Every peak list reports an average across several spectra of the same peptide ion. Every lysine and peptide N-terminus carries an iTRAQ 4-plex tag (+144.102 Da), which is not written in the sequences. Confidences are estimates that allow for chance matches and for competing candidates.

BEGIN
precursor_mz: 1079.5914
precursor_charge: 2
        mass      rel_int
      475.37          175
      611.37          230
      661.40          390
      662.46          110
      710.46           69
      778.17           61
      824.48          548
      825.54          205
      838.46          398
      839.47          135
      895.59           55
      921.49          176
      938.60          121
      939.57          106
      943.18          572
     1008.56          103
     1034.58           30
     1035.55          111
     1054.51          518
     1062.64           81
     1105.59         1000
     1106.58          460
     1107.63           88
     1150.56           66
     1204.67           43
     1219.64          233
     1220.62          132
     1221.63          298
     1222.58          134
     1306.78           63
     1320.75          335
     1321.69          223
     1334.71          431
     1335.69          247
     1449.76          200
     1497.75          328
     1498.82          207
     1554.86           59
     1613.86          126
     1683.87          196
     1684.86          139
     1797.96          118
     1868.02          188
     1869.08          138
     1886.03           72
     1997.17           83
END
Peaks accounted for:
  475.37 y3
  611.37 b8²⁺
  661.40 y5
  662.46 y5 13C
  778.17 b11²⁺
  824.48 y6
  825.54 y6 13C
  838.46 b4
  839.47 b4 13C
  921.49 b5-H2O
  943.18 y14²⁺
  1008.56 y8
  1035.55 b6-H2O
  1105.59 y9
  1106.58 y9 13C
  1150.56 b7
  1204.67 b8-NH3
  1219.64 y10
  1220.62 y10 13C
  1221.63 b8
  1222.58 b8 13C
  1306.78 a9
  1320.75 y11
  1321.69 y11 13C
  1334.71 b9
  1335.69 b9 13C
  1449.76 y12
  1497.75 b10
  1498.82 b10 13C
  1554.86 b11
  1683.87 b12
  1684.86 b12 13C
  1868.02 b14
  1869.08 b14 13C
ID: EKYETNPALYGELAK 99%
PTMs: only the fixed ones
Chemical formula: C90[13C]9H156N21[15N]3O29
Monoisotopic mass: 2157.1683 Da
Bonds covered: 12 of 14

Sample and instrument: The sample comes from Arabidopsis thaliana. Fragment ions were generated by CID. Fragment masses are of low resolution, good to about 0.5 m/z.